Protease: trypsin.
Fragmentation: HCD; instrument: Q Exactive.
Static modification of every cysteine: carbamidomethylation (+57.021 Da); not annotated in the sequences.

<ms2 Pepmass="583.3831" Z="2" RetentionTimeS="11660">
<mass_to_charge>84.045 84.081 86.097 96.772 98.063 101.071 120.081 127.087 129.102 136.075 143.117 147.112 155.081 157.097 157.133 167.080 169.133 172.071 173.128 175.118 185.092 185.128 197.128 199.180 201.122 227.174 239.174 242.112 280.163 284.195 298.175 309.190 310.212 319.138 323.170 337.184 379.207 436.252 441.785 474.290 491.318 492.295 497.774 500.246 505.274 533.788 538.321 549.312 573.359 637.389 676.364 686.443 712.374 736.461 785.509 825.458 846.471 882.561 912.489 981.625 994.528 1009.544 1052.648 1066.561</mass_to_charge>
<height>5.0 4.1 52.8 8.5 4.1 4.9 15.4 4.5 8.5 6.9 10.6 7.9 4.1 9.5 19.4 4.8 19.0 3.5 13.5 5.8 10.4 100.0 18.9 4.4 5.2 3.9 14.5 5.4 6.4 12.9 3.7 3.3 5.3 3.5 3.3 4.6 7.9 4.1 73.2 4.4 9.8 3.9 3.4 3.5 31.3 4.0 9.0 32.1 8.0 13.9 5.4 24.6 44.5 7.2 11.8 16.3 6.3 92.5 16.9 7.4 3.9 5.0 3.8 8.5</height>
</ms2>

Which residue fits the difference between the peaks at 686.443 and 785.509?
Taking the difference yields 99.066, in agreement with valine (V), residue mass 99.068.

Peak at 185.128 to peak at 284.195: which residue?
The interval measures 99.067 and matches valine (V), residue mass 99.068.

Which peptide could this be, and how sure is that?
IAVPVLVEVVK
Confidence: firm
Other possibilities: nothing close

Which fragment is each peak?
m/z 84.045: Imm-E-H2O
m/z 84.081: Imm-K-NH3
m/z 86.097: Imm-L/I
m/z 129.102: y1-H2O
m/z 147.112: y1
m/z 157.133: a2
m/z 169.133: int(VP-CO)
m/z 185.128: b2
m/z 197.128: int(VP)
m/z 284.195: b3
m/z 310.212: int(PVL)
m/z 441.785: y8++
m/z 474.290: y4
m/z 491.318: y9++
m/z 538.321: int(PVLVE)
m/z 573.359: y5
m/z 637.389: int(PVLVEV)
m/z 686.443: y6
m/z 785.509: y7
m/z 882.561: y8
m/z 981.625: y9

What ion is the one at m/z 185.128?
That's b2 at m/z 185.128, in other words the first 2 residues (IA), charge 1+.

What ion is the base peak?
The peak at m/z 185.128 belongs to b2, i.e. the first 2 residues (IA), charge 1+.

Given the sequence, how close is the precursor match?
Taking 583.3814 as the calculated m/z, the error equals +3.0 ppm.

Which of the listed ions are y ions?
y1, y4, y5, y6, y7, y8 and y9.